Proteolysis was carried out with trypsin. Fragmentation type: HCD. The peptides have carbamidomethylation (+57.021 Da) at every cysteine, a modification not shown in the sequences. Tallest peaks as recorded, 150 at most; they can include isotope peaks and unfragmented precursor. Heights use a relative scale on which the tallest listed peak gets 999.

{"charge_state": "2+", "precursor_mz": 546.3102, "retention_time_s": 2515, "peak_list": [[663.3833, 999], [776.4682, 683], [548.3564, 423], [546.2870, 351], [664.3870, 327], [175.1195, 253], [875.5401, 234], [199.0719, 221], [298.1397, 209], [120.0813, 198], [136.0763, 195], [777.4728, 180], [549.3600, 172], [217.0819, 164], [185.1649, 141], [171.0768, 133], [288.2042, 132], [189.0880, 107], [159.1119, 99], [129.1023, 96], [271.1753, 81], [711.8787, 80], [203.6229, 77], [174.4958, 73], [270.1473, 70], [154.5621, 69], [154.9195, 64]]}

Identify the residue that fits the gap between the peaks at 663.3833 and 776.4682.
gap=113.0849; residue=leucine or isoleucine (L/I); residue mass=113.0841

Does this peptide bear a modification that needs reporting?
None.

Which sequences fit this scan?
ESVIDFILR [0.99]

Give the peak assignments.
y5+ 663.3833
y6+ 776.4682
y4+ 548.3564
y5+ iso1 664.3870
y1+ 175.1195
y7+ 875.5401
b2-H2O+ 199.0719
b3-H2O+ 298.1397
imm. F 120.0813
y6+ iso1 777.4728
y4+ iso1 549.3600
b2+ 217.0819
y2+ 288.2042
a2+ 189.0880
y2-NH3+ 271.1753

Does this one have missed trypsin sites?
Missed sites: 0.

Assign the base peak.
At m/z 663.3833 the ion is y5+, which denotes the last 5 residues (DFILR), charge 1+.